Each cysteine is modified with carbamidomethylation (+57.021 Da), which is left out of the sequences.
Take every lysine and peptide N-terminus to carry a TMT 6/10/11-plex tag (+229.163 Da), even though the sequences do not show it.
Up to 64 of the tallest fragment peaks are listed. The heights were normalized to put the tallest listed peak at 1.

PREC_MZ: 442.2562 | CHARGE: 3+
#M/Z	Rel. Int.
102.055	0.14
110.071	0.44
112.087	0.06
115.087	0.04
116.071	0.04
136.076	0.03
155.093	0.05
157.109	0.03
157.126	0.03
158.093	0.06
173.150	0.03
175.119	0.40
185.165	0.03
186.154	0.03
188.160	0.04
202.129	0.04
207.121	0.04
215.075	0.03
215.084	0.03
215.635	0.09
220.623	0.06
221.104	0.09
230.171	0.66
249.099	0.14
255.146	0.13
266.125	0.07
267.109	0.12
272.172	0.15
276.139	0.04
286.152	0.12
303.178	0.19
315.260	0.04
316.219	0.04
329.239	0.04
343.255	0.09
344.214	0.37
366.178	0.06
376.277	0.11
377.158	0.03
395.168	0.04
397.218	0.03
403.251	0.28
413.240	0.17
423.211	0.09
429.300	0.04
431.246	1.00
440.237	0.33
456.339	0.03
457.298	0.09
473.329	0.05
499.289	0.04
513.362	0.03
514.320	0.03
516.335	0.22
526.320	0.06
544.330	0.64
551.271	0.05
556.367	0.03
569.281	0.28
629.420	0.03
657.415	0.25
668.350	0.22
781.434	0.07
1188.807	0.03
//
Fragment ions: 175.119 (y1) | 303.178 (y2) | 440.237 (y3) | 220.623 (y3(2+)) | 569.281 (y4) | 668.350 (y5) | 781.434 (y6) | 344.214 (b1) | 431.246 (b2) | 544.330 (b3) | 657.415 (b4) | 157.109 (y1-18) | 158.093 (y1-17) | 286.152 (y2-17) | 423.211 (y3-17) | 551.271 (y4-18) | 276.139 (y4-18(2+)) | 413.240 (b2-18) | 526.320 (b3-18) | 316.219 (a1) | 403.251 (a2) | 516.335 (a3) | 629.420 (a4) | 249.099 (int(EH-18)) | 266.125 (int(HQ)) | 267.109 (int(EH)) | 366.178 (int(VEH)) | 377.158 (int(EHQ-18)) | 395.168 (int(EHQ)) | 102.055 (immonium E) | 110.071 (immonium H) | 112.087 (immonium R-17) | 230.171 (intact tag)
Likeliest peptide: NSLLVEHQR (prob. 99%)
Formula: C54[13C]4H98N17[15N]O17
Monoisotopic mass: 1323.7462 Da
Precursor mass error: +0.4 ppm
Share of listed intensity explained: 81%
From protein: Zinc finger protein 189 (ZNF189, O75820)
Location: 300-308

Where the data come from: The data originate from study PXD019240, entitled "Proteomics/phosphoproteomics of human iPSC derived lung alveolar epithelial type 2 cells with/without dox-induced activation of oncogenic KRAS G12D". Species sampled: Homo sapiens. Conditions of this sample: strain: iPSC line with NKX2-1 GFP and SFTPC tdTomato reporters; material: iPSC-derived alveolar epithelial type 2 cells; genotype: doxycycline-inducible KRAS G12D in AAVS1; extract: whole proteome; tmt mix: doxycycline vs vehicle. Peptides were produced with trypsin as the protease. Source instrument: Q Exactive HF-X. Fragments with a clear isotope pattern were recalculated as singly charged ions.